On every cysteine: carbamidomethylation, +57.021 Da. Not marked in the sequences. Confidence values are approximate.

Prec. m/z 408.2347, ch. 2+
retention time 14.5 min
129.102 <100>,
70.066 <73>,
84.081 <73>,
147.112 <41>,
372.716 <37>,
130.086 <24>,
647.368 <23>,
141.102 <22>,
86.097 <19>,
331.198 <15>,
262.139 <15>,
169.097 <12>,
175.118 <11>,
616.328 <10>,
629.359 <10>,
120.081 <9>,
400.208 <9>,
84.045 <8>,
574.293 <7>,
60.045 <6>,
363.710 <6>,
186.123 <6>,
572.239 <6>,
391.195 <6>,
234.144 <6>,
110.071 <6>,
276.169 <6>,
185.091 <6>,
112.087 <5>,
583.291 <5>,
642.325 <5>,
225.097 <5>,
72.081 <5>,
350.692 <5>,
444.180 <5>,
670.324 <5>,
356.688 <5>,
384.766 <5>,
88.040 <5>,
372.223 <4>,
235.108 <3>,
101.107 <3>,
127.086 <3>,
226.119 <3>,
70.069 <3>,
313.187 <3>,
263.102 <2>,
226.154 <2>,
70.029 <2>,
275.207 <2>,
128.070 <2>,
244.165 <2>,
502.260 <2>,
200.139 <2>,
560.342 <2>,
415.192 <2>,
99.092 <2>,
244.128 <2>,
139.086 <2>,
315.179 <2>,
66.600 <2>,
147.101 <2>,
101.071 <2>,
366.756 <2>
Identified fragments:
| m/z | ion |
|---|---|
| 147.11 | y1 +K |
| 234.14 | y2 +S |
| 331.20 | y3 +P |
| 560.34 | y5 +TK |
| 647.37 | y6 +S |
| 372.72 | y7++ +P |
| 169.10 | b2 +AP |
| 129.10 | y1-H2O |
| 130.09 | y1-NH3 |
| 313.19 | y3-H2O |
| 629.36 | y6-H2O |
| 315.18 | y6-H2O++ |
| 363.71 | y7-H2O++ |
| 141.10 | a2 |
| 185.09 | internal PS |
| 226.15 | internal KP |
| 60.05 | immonium S |
| 70.07 | immonium P |
| 84.08 | immonium K-NH3 |
| 101.11 | immonium K |
Sequence: APSTKPSK
How sure: confident
Modifications: none
Formula: C35H62N10O12
Mass error: -0.0 ppm
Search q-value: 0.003
Source protein: BM88 antigen (EGK_05829, A0A8J8Y4J7)
Protein's organism: Macaca mulatta
Neutral mass: 814.455 Da
Order not shown by the fragments: T4-K5

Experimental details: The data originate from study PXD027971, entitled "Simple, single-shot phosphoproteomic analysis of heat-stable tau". The study covers Macaca mulatta and Rattus norvegicus. Experimental condition: material: dorsolateral prefrontal cortex; time: 15.5 years of age; age group: young; extract: heat-stable fraction, total lysate (unenriched). The peptides come from proteins digested with trypsin. Source instrument: Q Exactive.